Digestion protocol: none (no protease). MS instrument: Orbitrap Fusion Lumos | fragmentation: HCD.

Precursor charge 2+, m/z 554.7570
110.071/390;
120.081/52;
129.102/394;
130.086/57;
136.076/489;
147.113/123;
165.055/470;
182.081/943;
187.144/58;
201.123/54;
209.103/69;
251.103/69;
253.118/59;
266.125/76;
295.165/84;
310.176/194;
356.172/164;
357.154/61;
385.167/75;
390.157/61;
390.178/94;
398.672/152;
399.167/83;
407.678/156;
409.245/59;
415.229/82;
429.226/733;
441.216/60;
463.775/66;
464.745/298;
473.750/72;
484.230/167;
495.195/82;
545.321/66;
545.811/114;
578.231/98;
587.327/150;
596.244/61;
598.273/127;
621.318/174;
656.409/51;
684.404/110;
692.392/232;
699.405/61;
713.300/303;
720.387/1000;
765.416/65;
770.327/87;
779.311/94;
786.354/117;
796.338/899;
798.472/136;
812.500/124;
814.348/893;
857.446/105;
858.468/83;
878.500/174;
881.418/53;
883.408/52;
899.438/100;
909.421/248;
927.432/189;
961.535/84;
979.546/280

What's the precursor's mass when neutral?
1107.499 Da, from (m/z − 1.00728) × 2.

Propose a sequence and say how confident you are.
AFHQNDTIY [near certain]

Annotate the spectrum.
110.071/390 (imm. H);
120.081/52 (imm. F);
129.102/394 (?);
130.086/57 (?);
136.076/489 (imm. Y);
147.113/123 (?);
165.055/470 (?);
182.081/943 (y1);
187.144/58 (?);
201.123/54 (?);
209.103/69 (?);
251.103/69 (?);
253.118/59 (?);
266.125/76 (int. HQ);
295.165/84 (y2);
310.176/194 (?);
356.172/164 (b3);
357.154/61 (b6^2);
385.167/75 (?);
390.157/61 (?);
390.178/94 (?);
398.672/152 (b7-H2O^2);
399.167/83 (b7-NH3^2);
407.678/156 (b7^2);
409.245/59 (?);
415.229/82 (?);
429.226/733 (?);
441.216/60 (?);
463.775/66 (?);
464.745/298 (?);
473.750/72 (?);
484.230/167 (b4);
495.195/82 (int. HQND);
545.321/66 (?);
545.811/114 (?);
578.231/98 (?);
587.327/150 (?);
596.244/61 (?);
598.273/127 (b5);
621.318/174 (?);
656.409/51 (?);
684.404/110 (?);
692.392/232 (?);
699.405/61 (?);
713.300/303 (b6);
720.387/1000 (?);
765.416/65 (?);
770.327/87 (?);
779.311/94 (?);
786.354/117 (a7);
796.338/899 (b7-H2O);
798.472/136 (?);
812.500/124 (?);
814.348/893 (b7);
857.446/105 (?);
858.468/83 (?);
878.500/174 (?);
881.418/53 (?);
883.408/52 (?);
899.438/100 (a8);
909.421/248 (b8-H2O);
927.432/189 (b8);
961.535/84 (?);
979.546/280 (?)
Probably co-isolated: RVAMYVHAY (2+), giving 253.118 is y2; 390.178 is y3; 621.318 is b5; 720.387 is b6; 857.446 is b7